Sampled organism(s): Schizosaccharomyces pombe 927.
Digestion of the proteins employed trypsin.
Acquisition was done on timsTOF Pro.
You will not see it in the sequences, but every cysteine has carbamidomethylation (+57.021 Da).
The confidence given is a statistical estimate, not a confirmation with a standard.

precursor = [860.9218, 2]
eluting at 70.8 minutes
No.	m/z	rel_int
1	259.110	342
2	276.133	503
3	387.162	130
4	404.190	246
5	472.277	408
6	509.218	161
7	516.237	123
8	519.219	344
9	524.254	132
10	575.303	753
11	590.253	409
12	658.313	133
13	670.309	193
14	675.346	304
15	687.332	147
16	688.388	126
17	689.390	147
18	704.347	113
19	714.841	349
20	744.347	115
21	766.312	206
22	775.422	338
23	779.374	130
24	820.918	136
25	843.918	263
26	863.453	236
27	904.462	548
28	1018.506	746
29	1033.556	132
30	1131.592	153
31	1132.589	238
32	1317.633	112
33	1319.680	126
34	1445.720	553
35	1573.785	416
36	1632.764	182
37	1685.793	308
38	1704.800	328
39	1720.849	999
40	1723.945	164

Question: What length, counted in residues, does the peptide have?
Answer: 15 amino acid residues.

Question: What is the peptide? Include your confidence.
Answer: FQQDALNESLGEIEK
Est. probability: 99%

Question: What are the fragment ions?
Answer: b2-NH3 (259.110); b2 (276.133); b3-NH3 (387.162); b3 (404.190); b4 (519.219); y5 (575.303); b5 (590.253); y6 (688.388); y13-NH3^2+ (714.841); y7 (775.422); y8 (904.462); y9 (1018.506); y10 (1131.592); y12 (1317.633); y13 (1445.720); y14 (1573.785); parent (1720.849)

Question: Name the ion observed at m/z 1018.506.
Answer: The identity of the m/z 1018.506 peak is y9: the last 9 residues (NESLGEIEK), charge 1+.

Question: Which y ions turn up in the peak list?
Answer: y5, y6, y7, y8, y9, y10, y12, y13 and y14.

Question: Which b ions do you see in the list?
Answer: b2, b3, b4 and b5.